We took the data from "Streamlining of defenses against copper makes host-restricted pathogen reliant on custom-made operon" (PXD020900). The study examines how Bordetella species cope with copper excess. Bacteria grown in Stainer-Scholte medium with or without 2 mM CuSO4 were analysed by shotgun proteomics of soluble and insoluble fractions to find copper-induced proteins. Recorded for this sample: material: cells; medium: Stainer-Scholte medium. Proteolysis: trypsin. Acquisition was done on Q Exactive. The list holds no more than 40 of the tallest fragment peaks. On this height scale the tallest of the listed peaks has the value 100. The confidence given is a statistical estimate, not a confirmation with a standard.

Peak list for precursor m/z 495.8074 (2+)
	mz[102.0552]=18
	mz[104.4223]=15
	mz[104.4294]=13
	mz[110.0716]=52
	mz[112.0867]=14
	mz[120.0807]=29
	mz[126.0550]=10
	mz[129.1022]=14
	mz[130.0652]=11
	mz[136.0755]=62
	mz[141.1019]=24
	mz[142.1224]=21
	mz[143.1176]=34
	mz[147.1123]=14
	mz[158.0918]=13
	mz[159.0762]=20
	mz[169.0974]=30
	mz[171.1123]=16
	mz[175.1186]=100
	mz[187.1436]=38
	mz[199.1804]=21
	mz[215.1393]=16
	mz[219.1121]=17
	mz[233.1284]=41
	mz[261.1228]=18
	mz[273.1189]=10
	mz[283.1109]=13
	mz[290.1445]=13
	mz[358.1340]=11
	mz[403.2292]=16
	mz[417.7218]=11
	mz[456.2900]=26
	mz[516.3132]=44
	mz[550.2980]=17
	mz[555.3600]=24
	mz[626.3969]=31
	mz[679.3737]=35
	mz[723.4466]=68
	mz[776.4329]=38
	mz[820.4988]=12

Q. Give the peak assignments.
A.
175.1186: y1 +R
456.2900: y4 +ALP
555.3600: y5 +V
626.3969: y6 +A
723.4466: y7 +P
820.4988: y8 +P
171.1123: b2 +VA
158.0918: y1-NH3
143.1176: a2
112.0867: imm. R-NH3

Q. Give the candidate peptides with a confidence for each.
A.
1) VAPPAVALPR 99%